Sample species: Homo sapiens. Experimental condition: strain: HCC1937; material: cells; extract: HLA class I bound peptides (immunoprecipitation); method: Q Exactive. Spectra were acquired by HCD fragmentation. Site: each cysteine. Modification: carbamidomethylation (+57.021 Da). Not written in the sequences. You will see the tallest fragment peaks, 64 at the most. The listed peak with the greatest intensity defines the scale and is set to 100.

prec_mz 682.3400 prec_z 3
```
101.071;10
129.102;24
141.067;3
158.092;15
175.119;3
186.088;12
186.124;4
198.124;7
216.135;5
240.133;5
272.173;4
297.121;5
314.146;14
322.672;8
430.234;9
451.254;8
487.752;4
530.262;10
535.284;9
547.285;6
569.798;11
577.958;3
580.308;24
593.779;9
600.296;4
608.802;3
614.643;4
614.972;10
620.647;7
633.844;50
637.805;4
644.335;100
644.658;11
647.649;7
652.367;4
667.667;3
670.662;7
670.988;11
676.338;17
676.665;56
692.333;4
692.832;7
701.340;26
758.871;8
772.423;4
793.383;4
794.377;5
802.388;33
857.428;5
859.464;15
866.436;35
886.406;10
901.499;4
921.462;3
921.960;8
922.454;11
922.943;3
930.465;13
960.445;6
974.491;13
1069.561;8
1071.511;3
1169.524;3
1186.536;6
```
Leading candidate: NAQKSNQN[+0.9840]GKDSKPSSTPR - high, 90%
Elemental formula: C81H137N29O33; Monoisotopic mass: 2043.9934 Da; Explained intensity: 72%; Cleavages seen: 12 of 18; Neutral mass: 2043.998 Da; Order taken from the database: N1-A2, N6-N8, G9-K10, S12-K13, S16-T17
Identified fragments: 644.335 (y(6)); 676.665 (precursor-NH3+++); 866.436 (y(16)++); 802.388 (y(15)++); 701.340 (b(13)++); 580.308 (y(11)++); 676.338 (precursor-H2O+++); 158.092 (a(2)); 859.464 (y(8)); 314.146 (b(3)); 974.491 (y(9)); 930.465 (y(17)++); 186.088 (b(2)); 922.454 (y(17)-NH3++ M+1); 886.406 (b(8)); 101.071 (immonium Q); 530.262 (y(5)-NH3); 593.779 (b(11)++); 430.234 (y(8)++); 758.871 (y(14)++); 322.672 (y(6)++); 921.960 (y(17)-NH3++); 692.832 (b(13)-NH3++); 620.647 (y(17)+++); 198.124 (internal-KS-H2O); 547.285 (y(5)); 1186.536 (b(11)); 216.135 (internal-KS); 857.428 (y(16)-H2O++); 297.121 (b(3)-NH3); 487.752 (y(9)++); 272.173 (y(2)); 793.383 (b(15)++); 692.333 (b(13)-H2O++); 186.124 (internal-GK); 1071.511 (b(10)); 921.462 (y(17)-H2O++); 175.119 (y(1)); 577.958 (y(16)+++); 1169.524 (b(11)-NH3)